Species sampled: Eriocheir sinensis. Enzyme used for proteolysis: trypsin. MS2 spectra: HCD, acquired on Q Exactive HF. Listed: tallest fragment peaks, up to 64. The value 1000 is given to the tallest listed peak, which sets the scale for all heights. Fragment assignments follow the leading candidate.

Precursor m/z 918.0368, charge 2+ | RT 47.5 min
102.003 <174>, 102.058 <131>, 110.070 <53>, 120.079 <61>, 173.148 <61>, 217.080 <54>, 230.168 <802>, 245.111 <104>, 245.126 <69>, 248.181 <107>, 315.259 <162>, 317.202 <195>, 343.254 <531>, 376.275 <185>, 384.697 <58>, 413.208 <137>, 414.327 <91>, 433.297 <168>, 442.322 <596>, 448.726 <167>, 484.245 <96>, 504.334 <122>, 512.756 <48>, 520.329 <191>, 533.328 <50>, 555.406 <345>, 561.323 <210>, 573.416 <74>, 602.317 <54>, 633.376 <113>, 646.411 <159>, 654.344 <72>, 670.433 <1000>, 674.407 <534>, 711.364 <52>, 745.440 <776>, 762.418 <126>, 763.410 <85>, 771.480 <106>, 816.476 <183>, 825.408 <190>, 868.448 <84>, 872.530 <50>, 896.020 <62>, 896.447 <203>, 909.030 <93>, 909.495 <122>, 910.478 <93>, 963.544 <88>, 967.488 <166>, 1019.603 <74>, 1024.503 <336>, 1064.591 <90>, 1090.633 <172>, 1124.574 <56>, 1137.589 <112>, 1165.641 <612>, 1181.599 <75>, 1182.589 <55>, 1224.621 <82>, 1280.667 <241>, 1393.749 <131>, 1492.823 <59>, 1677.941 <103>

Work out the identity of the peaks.
376.275 (y1 +K[TMT6plex]), 433.297 (y2 +G), 520.329 (y3 +S), 745.440 (y5 +PQ), 816.476 (y6 +A), 963.544 (y7 +F), 1064.591 (y8 +T), 1165.641 (y9 +T), 1280.667 (y10 +N[Deamidated]), 1393.749 (y11 +L), 1492.823 (y12 +V), 343.254 (b1 +[TMT6plex]-L), 442.322 (b2 +V), 555.406 (b3 +L), 670.433 (b4 +N[Deamidated]), 771.480 (b5 +T), 872.530 (b6 +T), 1019.603 (b7 +F), 1090.633 (b8 +A), 315.259 (a1), 414.327 (a2), 909.030 (precursor-H2O^2+), 217.080 (int. N[Deamidated]T), 120.079 (immonium F), 230.168 (whole tag)

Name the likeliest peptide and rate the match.
1) [TMT6plex]-LVLN[Deamidated]TTFAPQSGK[TMT6plex] - 99%

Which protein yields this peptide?
Voltage-dependent anion-selective channel (D9IG67), residues 96 to 108.

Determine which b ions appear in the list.
b1, b2, b3, b4, b5, b6, b7 and b8.

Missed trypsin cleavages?
Zero missed sites.

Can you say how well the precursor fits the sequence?
m/z calculated: 918.0376. Resulting error: -0.8 ppm.